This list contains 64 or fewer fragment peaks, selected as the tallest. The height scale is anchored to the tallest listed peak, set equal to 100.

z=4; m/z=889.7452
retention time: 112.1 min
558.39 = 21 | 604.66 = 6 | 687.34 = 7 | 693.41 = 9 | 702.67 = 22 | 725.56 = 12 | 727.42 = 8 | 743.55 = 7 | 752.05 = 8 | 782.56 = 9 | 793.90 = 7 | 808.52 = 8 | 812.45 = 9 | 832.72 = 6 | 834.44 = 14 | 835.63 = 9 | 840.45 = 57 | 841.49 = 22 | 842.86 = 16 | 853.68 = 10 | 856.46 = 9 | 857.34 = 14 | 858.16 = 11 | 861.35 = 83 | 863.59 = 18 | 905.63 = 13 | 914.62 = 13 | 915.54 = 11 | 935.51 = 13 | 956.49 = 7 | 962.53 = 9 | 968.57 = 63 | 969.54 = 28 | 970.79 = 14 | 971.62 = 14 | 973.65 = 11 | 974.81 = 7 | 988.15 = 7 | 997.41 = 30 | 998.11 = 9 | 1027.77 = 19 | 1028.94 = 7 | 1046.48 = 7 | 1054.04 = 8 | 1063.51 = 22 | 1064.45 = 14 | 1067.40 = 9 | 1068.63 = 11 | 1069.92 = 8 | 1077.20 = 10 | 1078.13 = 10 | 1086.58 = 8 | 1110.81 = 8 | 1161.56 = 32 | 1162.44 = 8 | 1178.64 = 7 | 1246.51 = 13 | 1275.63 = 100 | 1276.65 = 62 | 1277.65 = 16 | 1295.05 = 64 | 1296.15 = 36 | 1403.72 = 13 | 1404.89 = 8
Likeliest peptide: DSRPASLLKPGITNLYTLIVKPDQTFEVRING (0.99)
Modified residues: none
Chemical formula: C160H263N43O48
Calculated monoisotopic mass: 3554.9461 Da
Protein's organism: Schizosaccharomyces pombe
Ions assigned: y5 (558.39) | y6 (687.34) | y7 (834.44) | y8 (935.51) | y9 (1063.51) | y10 (1178.64) | y11 (1275.63) | y12 (1403.72) | y13++ (752.05) | y14++ (808.52) | y17++ (997.41) | y18++ (1054.04) | y19++ (1110.81) | y22++ (1246.51) | y23++ (1295.05) | b7 (727.42) | b8 (840.45) | b9 (968.57) | b15++ (782.56) | b17++ (914.62) | b19++ (1027.77) | b20++ (1077.20) | y9-NH3 (1046.48) | y17-H2O++ (988.15) | b17-H2O++ (905.63) | a8 or y21+++ (812.45) | y20++ or y10-NH3 (1161.56) | y7 isotope (835.63) | b8 isotope (841.49) | b9 isotope (969.54) | y9 isotope (1064.45) | y11 isotope (1276.65) | y12 isotope (1404.89)

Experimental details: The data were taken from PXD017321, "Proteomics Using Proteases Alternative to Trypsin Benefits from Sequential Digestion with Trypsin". Sampled organism(s): Schizosaccharomyces pombe OY26. Experimental condition: strain: oy26; material: whole cell lysate; extract: in-gel digest with AspN. Cleaved with Asp-N. Run on LTQ Orbitrap Elite, fragmented with CID. The fragment scans are low resolution (about ±0.5 m/z).